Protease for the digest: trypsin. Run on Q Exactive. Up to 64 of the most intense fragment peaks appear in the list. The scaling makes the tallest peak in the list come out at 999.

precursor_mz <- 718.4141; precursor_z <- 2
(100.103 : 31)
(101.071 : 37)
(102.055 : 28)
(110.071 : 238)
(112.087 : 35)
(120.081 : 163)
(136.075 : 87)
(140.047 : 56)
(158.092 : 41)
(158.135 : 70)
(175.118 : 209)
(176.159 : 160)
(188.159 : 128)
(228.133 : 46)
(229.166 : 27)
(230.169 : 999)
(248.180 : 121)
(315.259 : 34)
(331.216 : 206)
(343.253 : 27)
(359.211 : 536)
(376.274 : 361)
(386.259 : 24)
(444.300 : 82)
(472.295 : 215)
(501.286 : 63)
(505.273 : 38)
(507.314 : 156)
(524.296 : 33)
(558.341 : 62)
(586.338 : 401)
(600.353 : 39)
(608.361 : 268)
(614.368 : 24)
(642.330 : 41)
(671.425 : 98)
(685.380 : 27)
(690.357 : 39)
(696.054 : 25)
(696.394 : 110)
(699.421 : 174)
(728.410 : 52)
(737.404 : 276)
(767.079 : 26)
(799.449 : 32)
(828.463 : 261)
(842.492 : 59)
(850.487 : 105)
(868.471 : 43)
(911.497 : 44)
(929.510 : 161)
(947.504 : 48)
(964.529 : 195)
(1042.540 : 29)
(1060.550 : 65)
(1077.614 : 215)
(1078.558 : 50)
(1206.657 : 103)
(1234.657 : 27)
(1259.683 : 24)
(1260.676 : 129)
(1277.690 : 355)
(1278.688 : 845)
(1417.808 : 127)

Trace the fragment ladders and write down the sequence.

Precursor at m/z 718.4141 and 2+, hence neutral mass 1434.814 Da.

y-ion series, C-terminus onward, starting at 19.018 (water plus a proton):
y1 376.274: +357.256 = K(+229.16)
y2 507.314: +131.040 = M
y3 608.361: +101.047 = T
y4 737.404: +129.043 = E
y5 850.487: +113.083 = L/I
y6 964.529: +114.042 = N
y7 1077.614: +113.085 = L/I
Beyond the last y ion, up to the whole peptide (MH+): 358.21 = E with the terminal +229.16

We read the b series from the N-terminus, starting from a proton (1.007):
b1 359.211: +358.204 = E with the terminal +229.16
b2 472.295: +113.084 = L/I
b3 586.338: +114.043 = N
b4 699.421: +113.083 = L/I
b5 828.463: +129.042 = E
b6 929.510: +101.047 = T
b7 1060.550: +131.040 = M
Subtracting water and the last b ion from MH+: 357.26 = K(+229.16)

The peptide matched here is [TMT6plex]-ELNIETMK[TMT6plex]; its mass is calculated as 1434.816 Da. The steps do not tell L from I, so the letters chosen there are not shown by the ladders.

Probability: 0.99
Fragment ions:
immonium E 102.055
int. LN 228.133
tag ion 230.169
a1 331.216
b1 359.211
y1 376.274
a2 444.300
b2 472.295
y2 507.314
a3 558.341
b3 586.338
y3 608.361
a4 671.425
b4 699.421
y4 737.404
b5 828.463
y5 850.487
b6-H2O 911.497
b6 929.510
y6-NH3 947.504
y6 964.529
b7-H2O 1042.540
b7 1060.550
y7 1077.614